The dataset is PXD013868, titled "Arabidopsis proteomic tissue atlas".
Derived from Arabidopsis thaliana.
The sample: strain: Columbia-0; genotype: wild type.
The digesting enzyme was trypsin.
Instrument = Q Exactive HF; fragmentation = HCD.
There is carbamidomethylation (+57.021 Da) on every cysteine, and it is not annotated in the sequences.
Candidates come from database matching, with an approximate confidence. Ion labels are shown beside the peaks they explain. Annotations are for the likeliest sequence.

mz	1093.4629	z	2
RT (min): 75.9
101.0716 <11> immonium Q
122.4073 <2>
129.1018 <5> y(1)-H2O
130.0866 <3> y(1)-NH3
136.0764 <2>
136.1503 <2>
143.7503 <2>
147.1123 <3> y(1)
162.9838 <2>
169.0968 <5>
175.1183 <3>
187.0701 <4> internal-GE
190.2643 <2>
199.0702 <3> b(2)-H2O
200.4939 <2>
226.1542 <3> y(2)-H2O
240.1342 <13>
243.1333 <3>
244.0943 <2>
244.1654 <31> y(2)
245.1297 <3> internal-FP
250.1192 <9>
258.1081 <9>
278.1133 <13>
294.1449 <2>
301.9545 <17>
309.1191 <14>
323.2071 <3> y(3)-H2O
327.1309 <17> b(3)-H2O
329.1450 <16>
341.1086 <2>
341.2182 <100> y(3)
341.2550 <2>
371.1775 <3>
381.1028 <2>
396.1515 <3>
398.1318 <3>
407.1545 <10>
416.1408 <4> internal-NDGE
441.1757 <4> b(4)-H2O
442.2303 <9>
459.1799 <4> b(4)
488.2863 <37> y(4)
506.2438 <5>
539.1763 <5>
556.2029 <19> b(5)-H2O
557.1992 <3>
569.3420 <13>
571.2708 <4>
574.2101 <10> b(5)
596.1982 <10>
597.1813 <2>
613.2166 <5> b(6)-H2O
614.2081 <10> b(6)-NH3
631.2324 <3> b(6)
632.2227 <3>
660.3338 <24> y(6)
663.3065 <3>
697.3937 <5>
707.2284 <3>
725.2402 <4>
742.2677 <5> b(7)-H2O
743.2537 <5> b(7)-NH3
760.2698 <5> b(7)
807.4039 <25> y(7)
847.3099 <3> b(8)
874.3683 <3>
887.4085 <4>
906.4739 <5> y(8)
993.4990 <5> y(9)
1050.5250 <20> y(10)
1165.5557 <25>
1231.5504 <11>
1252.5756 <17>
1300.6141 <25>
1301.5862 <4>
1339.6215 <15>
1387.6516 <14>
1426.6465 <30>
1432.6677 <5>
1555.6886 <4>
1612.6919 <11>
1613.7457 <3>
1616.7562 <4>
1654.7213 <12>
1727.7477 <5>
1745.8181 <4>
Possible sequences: {"ESQNDGESSSNGSVFGDFPPK picked at isotope +1": "probable, 90%"}
Modified residues: none; Calculated monoisotopic mass: 2183.9243 Da; Share of listed intensity explained: 48%